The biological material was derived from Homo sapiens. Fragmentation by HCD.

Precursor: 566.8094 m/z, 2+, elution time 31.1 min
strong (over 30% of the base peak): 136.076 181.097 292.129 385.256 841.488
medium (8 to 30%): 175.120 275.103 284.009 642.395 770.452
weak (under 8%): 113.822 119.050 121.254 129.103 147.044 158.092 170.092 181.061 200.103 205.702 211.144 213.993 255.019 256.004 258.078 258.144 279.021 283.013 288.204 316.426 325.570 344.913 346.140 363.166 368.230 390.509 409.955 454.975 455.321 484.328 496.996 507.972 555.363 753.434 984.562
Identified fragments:
136.076,immonium Y
158.092,y1-17
175.120,y1
200.103,QA internal
211.144,PL internal
258.144,SAV internal
275.103,b2-17
288.204,y2
292.129,b2
346.140,b3-17
363.166,b3
368.230,y3-17
385.256,y3
484.328,y4
555.363,y5
642.395,y6
753.434,y7-17
770.452,y7
841.488,y8
Likeliest peptide: YQAQSAVPLR
Match probability: 99%
Mods: none
Elemental formula: C50H81N15O15
Precursor mass error: +0.5 ppm
Intensity explained: 73%
Bond coverage: 8 of 9
Source protein: Alkaline phosphatase, tissue-nonspecific isozyme (ALPL, P05186)
Position in protein: 441-450
Organism: Homo sapiens
Precursor neutral mass: 1131.604 Da